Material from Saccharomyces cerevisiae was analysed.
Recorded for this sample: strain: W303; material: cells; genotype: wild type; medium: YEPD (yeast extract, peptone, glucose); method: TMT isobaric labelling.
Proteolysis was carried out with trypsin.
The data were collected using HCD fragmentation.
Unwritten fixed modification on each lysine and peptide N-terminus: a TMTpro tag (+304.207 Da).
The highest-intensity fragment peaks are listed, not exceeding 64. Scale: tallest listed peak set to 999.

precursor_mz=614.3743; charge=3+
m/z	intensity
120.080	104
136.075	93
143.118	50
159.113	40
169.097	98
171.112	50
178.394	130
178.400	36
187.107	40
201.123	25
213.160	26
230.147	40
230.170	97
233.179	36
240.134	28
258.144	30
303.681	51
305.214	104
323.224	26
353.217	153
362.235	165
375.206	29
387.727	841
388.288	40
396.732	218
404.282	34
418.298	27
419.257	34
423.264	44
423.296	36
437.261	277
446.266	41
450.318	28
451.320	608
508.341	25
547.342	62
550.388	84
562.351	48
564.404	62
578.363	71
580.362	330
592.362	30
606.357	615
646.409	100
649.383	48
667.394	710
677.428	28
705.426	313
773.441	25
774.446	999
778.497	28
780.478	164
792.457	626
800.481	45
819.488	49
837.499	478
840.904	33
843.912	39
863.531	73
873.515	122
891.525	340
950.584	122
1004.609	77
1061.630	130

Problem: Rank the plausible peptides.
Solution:
- GPFVSVLGLSEK, probability 99%

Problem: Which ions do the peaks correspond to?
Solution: Imm-F = 120.080, LG-CO internal = 143.118, VS-CO internal = 159.113, VS-H2O internal = 169.097, LG internal = 171.112, VS internal = 187.107, LS internal = 201.123, VL internal = 213.160, GLS-H2O internal = 240.134, GLS internal = 258.144, whole tag = 305.214, b1 = 362.235, y5²⁺ = 419.257, y1 = 451.320, y2-H2O = 562.351, a3 = 578.363, y2 = 580.362, b3 = 606.357, y3-H2O = 649.383, y3 = 667.394, a4 = 677.428, b4 = 705.426, b5-H2O = 774.446, y4 = 780.478, b5 = 792.457, y5-H2O = 819.488, y5 = 837.499, a6 = 863.531, b6-H2O = 873.515, b6 = 891.525, y6 = 950.584, b7 = 1004.609, b8 = 1061.630

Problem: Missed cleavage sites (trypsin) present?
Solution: The peptide contains none.

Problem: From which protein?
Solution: Pantoate--beta-alanine ligase (PAN6, P40459), residues 115 to 126.